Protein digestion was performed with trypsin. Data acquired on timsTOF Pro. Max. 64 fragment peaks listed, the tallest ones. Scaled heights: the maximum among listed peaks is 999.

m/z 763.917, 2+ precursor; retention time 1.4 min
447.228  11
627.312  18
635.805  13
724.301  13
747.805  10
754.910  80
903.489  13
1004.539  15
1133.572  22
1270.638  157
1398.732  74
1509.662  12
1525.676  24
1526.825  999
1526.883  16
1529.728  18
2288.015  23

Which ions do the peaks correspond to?
y4 (447.23), y8 (903.49), y9 +T (1004.54), y10 +E (1133.57), y11 +H (1270.64), y12 +K (1398.73), y11-NH3^2 (627.31), precursor-H2O^2 (754.91), precursor (1526.83)

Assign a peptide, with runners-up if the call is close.
1. KKHETTELISANR (prob. 99%)

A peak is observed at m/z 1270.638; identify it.
m/z: 1270.638 | Ion: y11 | Description: the last 11 residues (HETTELISANR), charge 1+